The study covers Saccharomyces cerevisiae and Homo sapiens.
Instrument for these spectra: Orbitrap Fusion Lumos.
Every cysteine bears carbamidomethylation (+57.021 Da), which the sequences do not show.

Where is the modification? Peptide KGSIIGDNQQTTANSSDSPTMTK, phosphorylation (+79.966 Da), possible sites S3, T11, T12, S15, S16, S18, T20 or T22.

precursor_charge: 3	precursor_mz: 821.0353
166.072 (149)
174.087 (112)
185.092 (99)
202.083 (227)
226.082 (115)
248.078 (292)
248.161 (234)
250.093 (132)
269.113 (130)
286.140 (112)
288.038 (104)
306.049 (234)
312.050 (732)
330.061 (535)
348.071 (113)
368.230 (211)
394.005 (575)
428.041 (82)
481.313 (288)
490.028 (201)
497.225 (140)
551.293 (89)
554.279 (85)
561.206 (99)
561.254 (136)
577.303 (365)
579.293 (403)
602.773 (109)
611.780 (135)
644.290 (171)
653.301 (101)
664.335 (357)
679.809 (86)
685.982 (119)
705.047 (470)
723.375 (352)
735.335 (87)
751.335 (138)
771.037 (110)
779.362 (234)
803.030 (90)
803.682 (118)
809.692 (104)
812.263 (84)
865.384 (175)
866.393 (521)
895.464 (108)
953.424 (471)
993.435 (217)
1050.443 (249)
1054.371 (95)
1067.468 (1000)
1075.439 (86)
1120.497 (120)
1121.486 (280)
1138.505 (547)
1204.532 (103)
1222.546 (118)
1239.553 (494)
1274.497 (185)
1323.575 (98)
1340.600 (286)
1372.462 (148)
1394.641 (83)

The site is S3, and the peptide is written KGS(ph)IIGDNQQTTANSSDSPTMTK. Fits S3, not T11: b5 at 579.293, b9 at 993.435 and y13 at 1340.600. Compatible with b5 at 579.293, y12 at 1239.553 and y13 at 1340.600: S3. Not compatible: T12. A modification at S3 accounts for y9 at 953.424, y10 at 1067.468 and y12 at 1239.553, whereas one at S15 does not.

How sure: high, 99%
Ion assignments:
174.09 int(NS-CO)
185.09 int(SP)
202.08 int(NS)
248.16 y2
286.14 int(IGD)
368.23 b4-H3PO4
481.31 b5-H3PO4
497.23 b9++
551.29 a5
561.25 b10++
577.30 y5
579.29 b5
602.77 b11-H2O++
611.78 b11++
653.30 b12-H2O++
664.34 y6
751.34 b7
779.36 y7
865.38 b8
866.39 y8
895.46 b9-H3PO4
953.42 y9
993.44 b9
1050.44 y10-NH3
1067.47 y10
1120.50 y11-H2O
1138.51 y11
1204.53 b11-H2O
1222.55 b11
1239.55 y12
1340.60 y13
1394.64 b13